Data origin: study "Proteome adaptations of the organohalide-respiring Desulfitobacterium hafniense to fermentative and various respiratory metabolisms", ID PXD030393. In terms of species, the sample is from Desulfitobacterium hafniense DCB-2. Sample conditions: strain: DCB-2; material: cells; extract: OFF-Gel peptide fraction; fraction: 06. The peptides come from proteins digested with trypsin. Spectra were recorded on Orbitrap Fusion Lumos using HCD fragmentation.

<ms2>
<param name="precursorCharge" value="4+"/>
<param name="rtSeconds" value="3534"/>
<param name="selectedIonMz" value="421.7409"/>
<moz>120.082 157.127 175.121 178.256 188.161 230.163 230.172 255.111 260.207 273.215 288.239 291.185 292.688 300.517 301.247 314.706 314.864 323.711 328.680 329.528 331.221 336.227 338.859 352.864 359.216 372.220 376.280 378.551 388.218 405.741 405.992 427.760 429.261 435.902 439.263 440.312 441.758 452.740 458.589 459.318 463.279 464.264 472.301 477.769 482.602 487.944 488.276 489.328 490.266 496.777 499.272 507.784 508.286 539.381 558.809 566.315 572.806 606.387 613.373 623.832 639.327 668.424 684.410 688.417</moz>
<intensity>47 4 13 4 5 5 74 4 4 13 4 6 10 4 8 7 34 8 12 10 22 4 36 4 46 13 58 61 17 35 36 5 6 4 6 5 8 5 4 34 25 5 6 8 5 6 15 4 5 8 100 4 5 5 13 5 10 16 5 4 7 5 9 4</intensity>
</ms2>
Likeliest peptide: [TMT6plex]-ELRDRDFM[Oxidation]K[TMT6plex] 0.99
Formula: C67[13C]8H124N18[15N]2O21S
Precursor mass error: +9.8 ppm
Bonds covered: 7 of 8
Source protein: Large ribosomal subunit protein uL14 (rplN, B8G1X6)
Residues: 105-113
Observed mass: 1682.934 Da
Stretches of unproven order: F7-M8
Explained peaks: 120.082 [immonium F] | 230.172 [cleaved tag] | 300.517 [b5+++] | 314.706 [b3++] | 331.221 [a1] | 338.859 [b6+++] | 359.216 [b1] | 372.220 [b4++] | 376.280 [y1] | 405.741 [prec-CH4SO++++] | 405.992 [prec-CH4SO++++ iso1] | 441.758 [b5-NH3++] | 459.318 [y2-CH4SO] | 472.301 [b2] | 499.272 [b6-NH3++] | 507.784 [b6++] | 508.286 [b6++ iso1] | 572.806 [b7-NH3++] | 606.387 [y3-CH4SO]